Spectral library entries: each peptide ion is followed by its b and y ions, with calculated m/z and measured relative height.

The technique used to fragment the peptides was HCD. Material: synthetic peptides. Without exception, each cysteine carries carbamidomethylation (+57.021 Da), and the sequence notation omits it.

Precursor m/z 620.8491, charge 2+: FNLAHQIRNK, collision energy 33
• m/z 147.11 I 13.0 = y1
• m/z 261.16 I 4.0 = y2
• m/z 262.12 I 100.0 = b2
• m/z 375.20 I 38.0 = b3
• m/z 398.23 I 34.0 = y6^2+
• m/z 417.26 I 18.0 = y3
• m/z 433.75 I 19.0 = y7^2+
• m/z 446.24 I 6.0 = b4
• m/z 490.29 I 30.0 = y8^2+
• m/z 530.34 I 19.0 = y4
• m/z 547.31 I 22.0 = y9^2+
• m/z 583.30 I 13.0 = b5
• m/z 658.40 I 36.0 = y5
• m/z 711.36 I 11.0 = b6
• m/z 795.46 I 81.0 = y6
• m/z 824.44 I 5.0 = b7
• m/z 866.50 I 60.0 = y7
• m/z 979.58 I 21.0 = y8
• m/z 1093.62 I 3.0 = y9
• m/z 1094.59 I 2.0 = b9

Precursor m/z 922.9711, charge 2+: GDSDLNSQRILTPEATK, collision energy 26
• m/z 147.11 I 10.0 = y1
• m/z 248.16 I 20.0 = y2
• m/z 319.20 I 23.0 = y3
• m/z 375.11 I 3.0 = b4
• m/z 448.24 I 2.0 = y4
• m/z 488.20 I 3.0 = b5
• m/z 545.29 I 76.0 = y5
• m/z 602.24 I 2.0 = b6
• m/z 622.35 I 2.0 = y11^2+
• m/z 646.34 I 26.0 = y6
• m/z 650.83 I 5.0 = b12^2+
• m/z 679.38 I 8.0 = y12^2+
• m/z 689.27 I 1.0 = b7
• m/z 699.35 I 2.0 = b13^2+
• m/z 735.92 I 48.0 = y13^2+
• m/z 759.42 I 8.0 = y7
• m/z 763.88 I 4.0 = b14^2+
• m/z 793.43 I 2.0 = y14^2+
• m/z 799.39 I 7.0 = b15^2+
• m/z 836.95 I 100.0 = y15^2+
• m/z 849.92 I 9.0 = b16^2+
• m/z 872.51 I 4.0 = y8
• m/z 973.43 I 6.0 = b9
• m/z 1028.61 I 4.0 = y9
• m/z 1086.52 I 10.0 = b10
• m/z 1156.67 I 2.0 = y10
• m/z 1199.60 I 33.0 = b11
• m/z 1243.70 I 6.0 = y11
• m/z 1300.65 I 74.0 = b12
• m/z 1357.74 I 7.0 = y12
• m/z 1526.74 I 22.0 = b14
• m/z 1597.78 I 18.0 = b15
• m/z 1698.83 I 9.0 = b16

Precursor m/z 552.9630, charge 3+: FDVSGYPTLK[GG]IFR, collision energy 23
• m/z 175.12 I 5.0 = y1
• m/z 263.10 I 77.0 = b2
• m/z 322.19 I 11.0 = y2
• m/z 339.21 I 6.0 = y4^2+
• m/z 362.17 I 16.0 = b3
• m/z 395.75 I 6.0 = y5^2+
• m/z 435.27 I 14.0 = y3
• m/z 449.20 I 8.0 = b4
• m/z 494.80 I 79.0 = y7^2+
• m/z 506.22 I 2.0 = b5
• m/z 576.33 I 10.0 = y8^2+
• m/z 604.84 I 28.0 = y9^2+
• m/z 611.81 I 3.0 = b10^2+
• m/z 648.36 I 100.0 = y10^2+
• m/z 669.29 I 11.0 = b6
• m/z 677.41 I 21.0 = y4
• m/z 697.89 I 100.0 = y11^2+
• m/z 755.41 I 33.0 = y12^2+
• m/z 790.49 I 9.0 = y5
• m/z 867.39 I 4.0 = b8
• m/z 891.54 I 6.0 = y6
• m/z 980.47 I 2.0 = b9
• m/z 988.59 I 34.0 = y7
• m/z 1222.61 I 2.0 = b10

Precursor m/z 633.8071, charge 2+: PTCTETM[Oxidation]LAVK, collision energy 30
• m/z 147.11 I 45.0 = y1
• m/z 199.11 I 63.0 = b2
• m/z 246.18 I 27.0 = y2
• m/z 317.22 I 14.0 = y3
• m/z 359.14 I 39.0 = b3
• m/z 430.30 I 11.0 = y4
• m/z 460.19 I 8.0 = b4
• m/z 534.76 I 23.0 = y9^2+
• m/z 577.34 I 17.0 = y5
• m/z 585.28 I 16.0 = y10^2+
• m/z 589.23 I 10.0 = b5
• m/z 678.39 I 29.0 = y6
• m/z 690.28 I 3.0 = b6
• m/z 807.43 I 62.0 = y7
• m/z 837.31 I 19.0 = b7
• m/z 908.48 I 75.0 = y8
• m/z 950.40 I 13.0 = b8
• m/z 1021.43 I 13.0 = b9
• m/z 1068.51 I 100.0 = y9
• m/z 1120.50 I 6.0 = b10
• m/z 1169.55 I 60.0 = y10

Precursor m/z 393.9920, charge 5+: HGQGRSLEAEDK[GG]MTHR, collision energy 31
• m/z 156.59 I 2.0 = y2^2+
• m/z 175.12 I 32.0 = y1
• m/z 195.09 I 16.0 = b2
• m/z 268.64 I 11.0 = b5^2+
• m/z 272.64 I 4.0 = y4^2+
• m/z 301.15 I 2.0 = y6^3+
• m/z 312.15 I 27.0 = b6^2+
• m/z 312.18 I 16.0 = y2
• m/z 323.15 I 3.0 = b3
• m/z 368.70 I 100.0 = b7^2+
• m/z 393.71 I 11.0 = y5^2+
• m/z 413.23 I 62.0 = y3
• m/z 433.22 I 99.0 = b8^2+
• m/z 451.22 I 20.0 = y6^2+
• m/z 468.74 I 35.0 = b9^2+
• m/z 515.74 I 7.0 = y7^2+
• m/z 533.26 I 10.0 = b10^2+
• m/z 544.27 I 59.0 = y4
• m/z 551.26 I 7.0 = y8^2+
• m/z 552.26 I 3.0 = b14^3+
• m/z 590.77 I 8.0 = b11^2+
• m/z 736.38 I 2.0 = b7
• m/z 786.40 I 4.0 = y5
• m/z 865.43 I 6.0 = b8
• m/z 901.43 I 4.0 = y6

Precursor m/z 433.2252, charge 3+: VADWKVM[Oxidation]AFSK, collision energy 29
• m/z 147.11 I 17.0 = y1
• m/z 171.11 I 34.0 = b2
• m/z 234.14 I 27.0 = y2
• m/z 286.14 I 5.0 = b3
• m/z 381.21 I 10.0 = y3
• m/z 413.73 I 28.0 = y7^2+
• m/z 452.25 I 16.0 = y4
• m/z 506.77 I 100.0 = y8^2+
• m/z 564.28 I 67.0 = y9^2+
• m/z 599.29 I 27.0 = y5
• m/z 599.80 I 100.0 = y10^2+
• m/z 698.35 I 68.0 = y6
• m/z 826.45 I 40.0 = y7
• m/z 1012.53 I 4.0 = y8

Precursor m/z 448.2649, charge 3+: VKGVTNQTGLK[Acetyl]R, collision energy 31
• m/z 175.12 I 12.0 = y1
• m/z 228.17 I 8.0 = b2
• m/z 229.66 I 3.0 = y3^2+
• m/z 258.17 I 3.0 = y4^2+
• m/z 285.19 I 5.0 = b3
• m/z 300.18 I 6.0 = b6^2+
• m/z 308.69 I 9.0 = y5^2+
• m/z 345.22 I 22.0 = y2
• m/z 364.21 I 4.0 = b7^2+
• m/z 384.26 I 4.0 = b4
• m/z 458.31 I 16.0 = y3
• m/z 485.31 I 4.0 = b5
• m/z 515.33 I 100.0 = y4
• m/z 599.35 I 9.0 = b6
• m/z 616.38 I 60.0 = y5
• m/z 622.36 I 3.0 = y11^2+
• m/z 727.41 I 15.0 = b7
• m/z 744.44 I 4.0 = y6

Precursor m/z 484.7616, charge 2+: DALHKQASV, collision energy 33
• m/z 118.09 I 34.0 = y1
• m/z 187.07 I 68.0 = b2
• m/z 205.12 I 75.0 = y2
• m/z 276.16 I 5.0 = y3
• m/z 300.16 I 8.0 = b3
• m/z 335.19 I 75.0 = y6^2+
• m/z 347.19 I 12.0 = b6^2+
• m/z 382.71 I 19.0 = b7^2+
• m/z 391.73 I 39.0 = y7^2+
• m/z 404.21 I 16.0 = y4
• m/z 426.22 I 25.0 = b8^2+
• m/z 427.25 I 16.0 = y8^2+
• m/z 437.21 I 34.0 = b4
• m/z 532.31 I 64.0 = y5
• m/z 565.31 I 30.0 = b5
• m/z 669.37 I 100.0 = y6
• m/z 693.37 I 39.0 = b6
• m/z 764.40 I 39.0 = b7
• m/z 782.45 I 15.0 = y7
• m/z 851.44 I 13.0 = b8

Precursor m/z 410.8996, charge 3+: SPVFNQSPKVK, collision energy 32
• m/z 147.11 I 33.0 = y1
• m/z 185.09 I 47.0 = b2
• m/z 236.17 I 10.0 = y4^2+
• m/z 246.18 I 29.0 = y2
• m/z 279.68 I 2.0 = y5^2+
• m/z 284.16 I 20.0 = b3
• m/z 343.71 I 2.0 = y6^2+
• m/z 374.28 I 13.0 = y3
• m/z 400.73 I 14.0 = y7^2+
• m/z 431.23 I 11.0 = b4
• m/z 471.33 I 100.0 = y4
• m/z 474.27 I 35.0 = y8^2+
• m/z 493.26 I 2.0 = b9^2+
• m/z 523.80 I 9.0 = y9^2+
• m/z 545.27 I 8.0 = b5
• m/z 558.36 I 43.0 = y5
• m/z 572.33 I 4.0 = y10^2+
• m/z 673.33 I 5.0 = b6
• m/z 686.42 I 19.0 = y6
• m/z 800.46 I 42.0 = y7
• m/z 947.53 I 18.0 = y8
• m/z 1046.60 I 2.0 = y9

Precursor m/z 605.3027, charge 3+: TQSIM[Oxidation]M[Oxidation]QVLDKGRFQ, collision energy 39
• m/z 147.08 I 13.0 = y1
• m/z 230.11 I 53.0 = b2
• m/z 294.14 I 10.0 = y2
• m/z 317.15 I 12.0 = b3
• m/z 318.18 I 4.0 = y5^2+
• m/z 375.70 I 5.0 = y6^2+
• m/z 432.24 I 7.0 = y7^2+
• m/z 450.25 I 8.0 = y3
• m/z 481.77 I 6.0 = y8^2+
• m/z 507.27 I 53.0 = y4
• m/z 545.80 I 6.0 = y9^2+
• m/z 619.32 I 9.0 = y10^2+
• m/z 635.36 I 100.0 = y5
• m/z 692.84 I 6.0 = y11^2+
• m/z 750.39 I 61.0 = y6
• m/z 792.90 I 2.0 = y13^2+
• m/z 863.47 I 77.0 = y7
• m/z 962.54 I 35.0 = y8
• m/z 1090.60 I 18.0 = y9
• m/z 1237.64 I 3.0 = y10

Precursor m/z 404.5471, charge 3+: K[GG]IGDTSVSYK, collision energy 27
• m/z 147.11 I 33.0 = y1
• m/z 199.11 I 3.0 = y3^2+
• m/z 248.64 I 5.0 = y4^2+
• m/z 264.64 I 2.0 = b4^2+
• m/z 292.16 I 8.0 = y5^2+
• m/z 310.18 I 24.0 = y2
• m/z 315.17 I 1.0 = b5^2+
• m/z 342.68 I 4.0 = y6^2+
• m/z 356.23 I 13.0 = b2
• m/z 397.21 I 100.0 = y3
• m/z 413.25 I 7.0 = b3
• m/z 496.28 I 66.0 = y4
• m/z 528.28 I 15.0 = b4
• m/z 583.31 I 50.0 = y5
• m/z 629.33 I 18.0 = b5
• m/z 684.36 I 19.0 = y6
• m/z 716.36 I 20.0 = b6
• m/z 799.38 I 7.0 = y7
• m/z 856.40 I 20.0 = y8